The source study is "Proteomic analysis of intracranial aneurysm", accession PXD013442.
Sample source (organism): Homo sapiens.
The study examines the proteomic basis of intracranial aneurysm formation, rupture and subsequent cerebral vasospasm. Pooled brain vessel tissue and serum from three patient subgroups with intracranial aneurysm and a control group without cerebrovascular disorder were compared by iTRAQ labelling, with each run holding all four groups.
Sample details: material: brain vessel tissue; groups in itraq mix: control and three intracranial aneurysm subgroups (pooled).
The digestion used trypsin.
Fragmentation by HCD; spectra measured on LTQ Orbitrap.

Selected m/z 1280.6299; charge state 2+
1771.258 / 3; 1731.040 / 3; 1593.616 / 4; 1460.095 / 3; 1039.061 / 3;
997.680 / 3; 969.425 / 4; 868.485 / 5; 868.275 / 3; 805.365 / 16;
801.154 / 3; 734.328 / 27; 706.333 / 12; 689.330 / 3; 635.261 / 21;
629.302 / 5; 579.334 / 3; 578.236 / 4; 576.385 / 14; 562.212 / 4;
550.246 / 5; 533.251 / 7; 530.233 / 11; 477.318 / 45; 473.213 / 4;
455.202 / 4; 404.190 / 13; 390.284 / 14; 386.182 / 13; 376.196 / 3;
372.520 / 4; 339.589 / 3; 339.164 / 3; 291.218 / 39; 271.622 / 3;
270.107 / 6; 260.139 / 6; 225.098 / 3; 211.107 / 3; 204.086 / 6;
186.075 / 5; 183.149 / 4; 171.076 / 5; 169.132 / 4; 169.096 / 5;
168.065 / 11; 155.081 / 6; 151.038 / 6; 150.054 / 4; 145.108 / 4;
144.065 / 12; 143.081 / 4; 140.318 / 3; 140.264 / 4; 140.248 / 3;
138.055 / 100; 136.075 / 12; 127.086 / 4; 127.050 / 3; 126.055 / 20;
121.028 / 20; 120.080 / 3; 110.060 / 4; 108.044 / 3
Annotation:
291.218,y1
390.284,y2
477.318,y3
576.385,y4
868.485,y6
260.139,b1
404.190,b3
578.236,b4
635.261,b5
734.328,b6
805.365,b7
689.330,y11-17(2+)
386.182,b3-18
376.196,a3
550.246,a4
706.333,a6
270.107,PGD internal
136.075,Imm-Y
Leading candidate: (+144.10)-DGSC(+71.04)GVAYVVQEPGDYEVSVK(+144.10)
Posterior probability: 0.90
PTMs: an iTRAQ 4-plex tag on the N-terminus, propionamide on C4 and an iTRAQ 4-plex tag on K21
Theoretical neutral mass: 2559.2407 Da
Precursor mass error: +1.8 ppm
Backbone bonds with an ion: 11 of 20
Protein: Filamin-A (FLNA, P21333)
Location: 2290-2310